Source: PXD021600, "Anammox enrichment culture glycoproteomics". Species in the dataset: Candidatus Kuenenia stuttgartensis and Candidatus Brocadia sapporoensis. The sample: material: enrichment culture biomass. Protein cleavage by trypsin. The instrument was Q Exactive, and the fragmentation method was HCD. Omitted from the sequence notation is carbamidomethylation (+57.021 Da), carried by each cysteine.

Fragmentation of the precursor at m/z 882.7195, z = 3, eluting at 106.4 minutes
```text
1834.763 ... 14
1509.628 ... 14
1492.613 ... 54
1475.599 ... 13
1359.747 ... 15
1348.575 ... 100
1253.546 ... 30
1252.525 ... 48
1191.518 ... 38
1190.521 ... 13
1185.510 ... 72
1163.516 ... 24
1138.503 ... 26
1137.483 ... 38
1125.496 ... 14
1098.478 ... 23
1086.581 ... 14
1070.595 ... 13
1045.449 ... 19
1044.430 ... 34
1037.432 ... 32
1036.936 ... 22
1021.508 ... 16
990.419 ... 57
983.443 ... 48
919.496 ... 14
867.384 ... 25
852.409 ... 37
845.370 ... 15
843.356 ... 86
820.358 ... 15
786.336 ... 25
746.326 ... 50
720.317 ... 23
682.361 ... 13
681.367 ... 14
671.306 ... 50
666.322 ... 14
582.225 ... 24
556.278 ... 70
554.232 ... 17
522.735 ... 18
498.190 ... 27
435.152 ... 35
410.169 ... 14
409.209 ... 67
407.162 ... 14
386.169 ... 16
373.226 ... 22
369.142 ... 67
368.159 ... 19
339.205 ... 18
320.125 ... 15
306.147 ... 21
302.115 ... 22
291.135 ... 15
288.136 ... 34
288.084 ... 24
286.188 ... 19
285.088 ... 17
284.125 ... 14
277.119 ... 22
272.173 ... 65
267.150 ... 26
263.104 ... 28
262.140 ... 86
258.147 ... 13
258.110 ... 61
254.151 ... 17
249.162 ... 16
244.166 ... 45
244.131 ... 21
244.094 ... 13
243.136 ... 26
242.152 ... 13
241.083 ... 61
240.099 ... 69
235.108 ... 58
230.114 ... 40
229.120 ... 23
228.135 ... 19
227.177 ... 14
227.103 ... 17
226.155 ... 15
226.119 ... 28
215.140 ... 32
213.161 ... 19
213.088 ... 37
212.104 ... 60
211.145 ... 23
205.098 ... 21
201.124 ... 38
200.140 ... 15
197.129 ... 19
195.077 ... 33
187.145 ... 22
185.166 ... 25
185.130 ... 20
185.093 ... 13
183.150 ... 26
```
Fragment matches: 262.14 (y2); 409.21 (y3); 556.28 (y4); 671.31 (y5); 786.34 (y6); 843.36 (y7); 990.42 (y8); 1137.48 (y9); 1252.53 (y10); 258.11 (b2); 386.17 (b3); 1509.63 (b11); 244.13 (y2-H2O); 240.10 (b2-H2O); 241.08 (b2-NH3); 368.16 (b3-H2O); 369.14 (b3-NH3); 498.19 (b4-NH3); 1044.43 (b8-NH3); 1190.52 (b9-H2O); 1191.52 (b9-NH3); 1492.61 (b11-NH3); 746.33 (b11-H2O++); 820.36 (b12-NH3++); 1036.94 (b16-H2O++); 1037.43 (b16-NH3++); 230.11 (a2); 288.08 (int GDD); 320.13 (int FGD); 410.17 (int DFF); 435.15 (int FGDD)
Best hit: QEQEQFRDFWDFFGDDFFDK
Confidence: very high
PTMs: none
Calculated monoisotopic mass: 2645.1135 Da
Explained intensity: 43%
Source protein: Probable periplasmic serine endoprotease DegP-like (degP, Q1Q2D9)
Location: 98-117
Measured neutral mass: 2645.137 Da
Residues the ladder does not order: Q1-E2, E4-W10, D19-K20